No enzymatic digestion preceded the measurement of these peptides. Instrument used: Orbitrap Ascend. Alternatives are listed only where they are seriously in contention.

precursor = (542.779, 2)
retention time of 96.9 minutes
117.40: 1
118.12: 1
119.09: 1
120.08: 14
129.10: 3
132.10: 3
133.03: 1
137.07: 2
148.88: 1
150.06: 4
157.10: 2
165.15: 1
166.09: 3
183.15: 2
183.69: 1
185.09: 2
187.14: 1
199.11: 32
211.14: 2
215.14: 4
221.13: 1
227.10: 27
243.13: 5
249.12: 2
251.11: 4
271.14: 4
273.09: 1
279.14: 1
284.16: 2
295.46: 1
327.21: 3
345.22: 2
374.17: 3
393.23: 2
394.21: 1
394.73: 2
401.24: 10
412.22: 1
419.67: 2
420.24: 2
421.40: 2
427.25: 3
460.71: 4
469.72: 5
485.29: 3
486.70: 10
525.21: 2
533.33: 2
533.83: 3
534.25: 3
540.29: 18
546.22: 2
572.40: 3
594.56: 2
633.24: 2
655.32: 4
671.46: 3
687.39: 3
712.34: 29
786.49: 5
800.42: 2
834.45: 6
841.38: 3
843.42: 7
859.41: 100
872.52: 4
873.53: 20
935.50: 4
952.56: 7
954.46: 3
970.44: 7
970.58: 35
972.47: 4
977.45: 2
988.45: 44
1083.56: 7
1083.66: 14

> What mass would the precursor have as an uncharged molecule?
That works out to 1083.543 Da: (m/z − 1.00728) × 2.

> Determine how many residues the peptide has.
Residues: 9.

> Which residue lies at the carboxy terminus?
M, that is, methionine.

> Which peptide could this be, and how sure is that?
KPSNIFFTM
Match confidence: 0.85

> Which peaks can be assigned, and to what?
  120.08 imm F
  150.06 y1
  251.11 y2
  412.22 int(PSNI)
  687.39 b6
  834.45 b7
  841.38 y7-H2O
  859.41 y7
  935.50 b8
Probably mixed in: PEFGDFARF/2 at m/z 543.26, with y1 166.09, b2 227.10, b3 374.17, y3 393.23, y4 540.29, b5 546.22, y5 655.32, y6 712.34, y8 988.45